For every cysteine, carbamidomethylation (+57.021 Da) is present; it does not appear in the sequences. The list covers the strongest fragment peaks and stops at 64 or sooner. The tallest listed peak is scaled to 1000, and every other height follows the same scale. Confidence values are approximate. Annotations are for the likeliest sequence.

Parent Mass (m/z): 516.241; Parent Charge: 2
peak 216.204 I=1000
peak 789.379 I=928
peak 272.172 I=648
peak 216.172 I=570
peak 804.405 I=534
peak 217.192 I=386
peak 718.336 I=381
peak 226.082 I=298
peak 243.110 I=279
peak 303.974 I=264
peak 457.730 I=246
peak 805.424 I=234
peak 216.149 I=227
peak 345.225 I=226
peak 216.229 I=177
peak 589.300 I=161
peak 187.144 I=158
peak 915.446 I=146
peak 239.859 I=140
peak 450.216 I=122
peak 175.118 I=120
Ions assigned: 175.118 y1+ +R; 345.225 y3+ +LG; 589.300 y5+ +ED; 718.336 y6+ +E; 789.379 y7+ +A; 243.110 b2+ +NQ; 450.216 y8-H2O++; 226.082 b2-NH3+
Proposed peptides:
#1 NQAEEDLGR (99%)
Elemental formula: C40H66N14O18 | Calculated mass: 1030.4680 Da | Intensity explained: 35% | Stretches of unproven order: N1-Q2, E5-D6, L7-G8

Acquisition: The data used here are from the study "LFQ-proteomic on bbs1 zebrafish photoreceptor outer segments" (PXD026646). The sample was obtained from Danio rerio. Recorded for this sample: material: photoreceptor outer segments (retina); genotype: bbs1 knockout; time: adult, 5 months; extract: sucrose gradient enriched outer segments. Peptides were produced with trypsin as the protease. Precursors were fragmented using HCD; instrument: Q Exactive HF.